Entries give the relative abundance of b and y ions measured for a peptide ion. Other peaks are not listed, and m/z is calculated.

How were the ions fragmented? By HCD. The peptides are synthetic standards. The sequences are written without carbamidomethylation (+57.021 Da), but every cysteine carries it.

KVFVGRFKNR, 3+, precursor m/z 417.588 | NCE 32
175.119   200 [y1]
228.171   20 [b2]
289.162   10 [y2]
389.228   50 [y6 2+]
417.257   30 [y3]
417.753   10 [b7 2+]
438.762   120 [y7 2+]
512.296   999 [y8 2+]
561.830   929 [y9 2+]
564.325   60 [y4]
834.498   20 [b7]

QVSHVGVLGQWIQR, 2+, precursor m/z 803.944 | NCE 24
175.119   118 [y1]
452.225   118 [b4]
551.294   411 [b5]
602.341   118 [y4]
646.865   118 [y11 2+]
690.381   588 [y12 2+]
707.383   118 [b7]
787.421   294 [y6]
820.468   176 [b8]
900.505   294 [y7]
1056.595   999 [y9]
1155.663   235 [y10]
1379.754   118 [y12]

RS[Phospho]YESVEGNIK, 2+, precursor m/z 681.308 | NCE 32
147.113   989 [y1]
260.197   559 [y2]
324.107   310 [b2]
374.240   120 [y3]
431.261   659 [y4]
466.181   80 [b7 2+]
560.304   310 [y5]
608.256   70 [b10 2+]
616.213   190 [b4]
659.372   90 [y6]
703.245   140 [b5]
746.404   190 [y7]
802.313   220 [b6]
875.447   80 [y8]
931.356   320 [b7]
988.377   410 [b8]
1038.510   230 [y9]
1102.420   999 [b9]
1215.504   240 [b10]

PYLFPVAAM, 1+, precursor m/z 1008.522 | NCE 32
261.123   869 [b2]
292.133   80 [y3]
374.207   999 [b3]
488.254   549 [y5]
521.276   320 [b4]
618.329   110 [b5]
635.322   130 [y6]
788.434   80 [b7]

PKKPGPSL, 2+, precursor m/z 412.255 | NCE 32
132.102   70 [y1]
219.134   60 [y2]
226.155   220 [b2]
303.192   120 [b6 2+]
316.187   230 [y3]
346.708   160 [b7 2+]
354.250   70 [b3]
363.729   50 [y7 2+]
373.208   110 [y4]
470.261   999 [y5]
508.324   110 [b5]
598.356   679 [y6]
692.409   30 [b7]
726.451   659 [y7]